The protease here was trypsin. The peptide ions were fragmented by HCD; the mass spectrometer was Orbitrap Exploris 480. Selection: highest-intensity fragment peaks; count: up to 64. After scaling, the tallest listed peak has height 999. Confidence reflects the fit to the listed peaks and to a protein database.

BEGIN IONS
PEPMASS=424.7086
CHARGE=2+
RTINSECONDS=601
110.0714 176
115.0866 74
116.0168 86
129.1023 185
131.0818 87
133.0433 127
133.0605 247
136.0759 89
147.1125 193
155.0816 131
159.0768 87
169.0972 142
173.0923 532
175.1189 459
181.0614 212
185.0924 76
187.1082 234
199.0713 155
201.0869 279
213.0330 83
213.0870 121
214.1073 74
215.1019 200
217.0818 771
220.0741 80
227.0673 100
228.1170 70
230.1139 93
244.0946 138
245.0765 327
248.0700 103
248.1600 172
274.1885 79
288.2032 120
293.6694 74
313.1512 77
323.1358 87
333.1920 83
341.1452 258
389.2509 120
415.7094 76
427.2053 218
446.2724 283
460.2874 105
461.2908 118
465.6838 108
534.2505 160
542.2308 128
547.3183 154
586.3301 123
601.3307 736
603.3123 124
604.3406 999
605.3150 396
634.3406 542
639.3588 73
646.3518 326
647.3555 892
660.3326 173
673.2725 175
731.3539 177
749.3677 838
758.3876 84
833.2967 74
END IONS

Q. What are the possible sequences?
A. DEGTGTLR [near certain]

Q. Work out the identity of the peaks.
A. y1 175.1189, y2 288.2032, y3 389.2509, y4 446.2724, y5 547.3183, y6 604.3406, b2 245.0765, y6-18 586.3301, y6-18(2+) 293.6694, b2-18 227.0673, a2 217.0818

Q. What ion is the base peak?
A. Peak m/z 604.3406 -> y6: the last 6 residues (GTGTLR), charge 1+.

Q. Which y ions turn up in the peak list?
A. y1, y2, y3, y4, y5 and y6.